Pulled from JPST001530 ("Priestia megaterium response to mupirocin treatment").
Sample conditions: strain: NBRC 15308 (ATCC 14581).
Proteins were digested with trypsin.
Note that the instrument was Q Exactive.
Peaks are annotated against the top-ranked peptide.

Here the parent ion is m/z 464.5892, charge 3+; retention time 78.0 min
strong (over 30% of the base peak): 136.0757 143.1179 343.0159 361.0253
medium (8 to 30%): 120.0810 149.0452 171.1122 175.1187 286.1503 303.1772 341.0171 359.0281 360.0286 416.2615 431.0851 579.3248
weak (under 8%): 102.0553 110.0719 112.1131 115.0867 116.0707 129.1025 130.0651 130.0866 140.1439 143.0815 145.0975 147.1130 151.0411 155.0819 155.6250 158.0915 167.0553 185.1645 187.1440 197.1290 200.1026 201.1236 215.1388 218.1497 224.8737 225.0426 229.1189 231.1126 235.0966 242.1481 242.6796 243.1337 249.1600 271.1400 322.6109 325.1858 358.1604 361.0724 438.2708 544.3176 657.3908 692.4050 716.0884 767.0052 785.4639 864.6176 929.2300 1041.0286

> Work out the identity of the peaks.
175.1187 [y1 +R], 303.1772 [y2 +Q], 416.2615 [y3 +I], 579.3248 [y4 +Y], 692.4050 [y5 +I], 171.1122 [b2 +GI], 242.1481 [b3 +A], 158.0915 [y1-17], 286.1503 [y2-17], 325.1858 [b4-18], 438.2708 [b5-18], 143.1179 [a2], 358.1604 [int(IED)], 102.0553 [imm. E], 136.0757 [imm. Y]

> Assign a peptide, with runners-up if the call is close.
GIATIEDIYIQR
Confidence: firm
Not ruled out: none